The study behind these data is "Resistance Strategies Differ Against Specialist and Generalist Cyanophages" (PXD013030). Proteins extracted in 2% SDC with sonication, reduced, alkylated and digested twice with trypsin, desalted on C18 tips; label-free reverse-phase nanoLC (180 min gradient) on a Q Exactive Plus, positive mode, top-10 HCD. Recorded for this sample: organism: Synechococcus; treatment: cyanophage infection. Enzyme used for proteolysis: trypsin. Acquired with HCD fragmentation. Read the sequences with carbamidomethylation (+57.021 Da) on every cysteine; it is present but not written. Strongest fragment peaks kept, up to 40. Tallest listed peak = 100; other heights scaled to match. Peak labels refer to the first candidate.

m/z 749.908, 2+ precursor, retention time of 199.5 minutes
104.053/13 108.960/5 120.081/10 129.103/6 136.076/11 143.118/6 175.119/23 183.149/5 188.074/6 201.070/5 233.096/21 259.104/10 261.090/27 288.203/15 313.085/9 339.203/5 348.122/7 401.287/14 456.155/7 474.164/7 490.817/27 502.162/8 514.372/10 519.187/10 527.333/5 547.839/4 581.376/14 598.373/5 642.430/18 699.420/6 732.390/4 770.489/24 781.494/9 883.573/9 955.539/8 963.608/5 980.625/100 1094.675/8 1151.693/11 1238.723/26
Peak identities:
mz,ion
175.119,y1
288.203,y2
401.287,y3
514.372,y4
642.430,y5
770.489,y6
883.573,y7
980.625,y8
490.817,y8^2
1094.675,y9
547.839,y9^2
1151.693,y10
1238.723,y11
261.090,b2
348.122,b3
519.187,b5
963.608,y8-17
502.162,b5-17
233.096,a2
259.104,SGN internal
339.203,PLQ internal
104.053,Imm-M
Best match: MESGNPLQQLLLR
Confidence in the match: 99%
Mods: none | Matched intensity: 76% | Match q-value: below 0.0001 | Observed mass: 1497.801 Da | Stretches of unproven order: M1-E2